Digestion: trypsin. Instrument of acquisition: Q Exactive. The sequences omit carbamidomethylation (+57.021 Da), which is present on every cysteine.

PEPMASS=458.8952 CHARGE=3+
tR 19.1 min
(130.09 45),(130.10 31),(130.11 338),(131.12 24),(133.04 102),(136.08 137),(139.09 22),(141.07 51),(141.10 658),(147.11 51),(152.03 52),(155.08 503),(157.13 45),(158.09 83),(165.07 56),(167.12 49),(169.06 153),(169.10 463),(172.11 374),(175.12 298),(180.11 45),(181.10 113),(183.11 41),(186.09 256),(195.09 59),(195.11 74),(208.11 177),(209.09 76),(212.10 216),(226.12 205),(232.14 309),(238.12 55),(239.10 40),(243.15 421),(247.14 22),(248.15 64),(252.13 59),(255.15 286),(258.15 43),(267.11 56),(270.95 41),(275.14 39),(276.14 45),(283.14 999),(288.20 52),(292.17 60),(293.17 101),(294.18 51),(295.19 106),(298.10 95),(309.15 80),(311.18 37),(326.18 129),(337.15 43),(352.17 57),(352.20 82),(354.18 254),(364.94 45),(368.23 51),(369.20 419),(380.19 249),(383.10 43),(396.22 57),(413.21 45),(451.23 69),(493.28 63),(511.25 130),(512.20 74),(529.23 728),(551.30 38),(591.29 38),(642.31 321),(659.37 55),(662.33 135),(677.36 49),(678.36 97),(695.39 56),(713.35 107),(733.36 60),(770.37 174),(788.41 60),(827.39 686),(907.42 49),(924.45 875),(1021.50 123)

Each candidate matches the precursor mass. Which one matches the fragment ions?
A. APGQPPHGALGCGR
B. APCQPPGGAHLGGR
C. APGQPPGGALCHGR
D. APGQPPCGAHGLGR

C

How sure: 0.99
Fragment ions: imm(C(cam)) (133.04), a2 (141.10), internal PG (155.08), y1-17 (158.09), internal PP-28 (167.12), b2 (169.10), y1 (175.12), internal GQ (186.09), internal HG (195.09), internal PP (195.11), b3-18 (208.11), internal PGG (212.10), b3 (226.12), y2 (232.14), internal PPG (252.13), internal PGQ (283.14), internal CH (298.10), internal PPGG (309.15), a4 (326.18), b4-17 (337.15), y3-17 (352.17), b4 (354.18), y3 (369.20), internal PGQP (380.19), internal PGGAL (396.22), b5 (451.23), internal PPGGAL (493.28), y10(2+) (511.25), y4-17 (512.20), y4 (529.23), y5 (642.31), b8 (662.33), y6 (713.35), b9 (733.36), y7 (770.37), y8 (827.39), y9-17 (907.42), y9 (924.45), y10 (1021.50)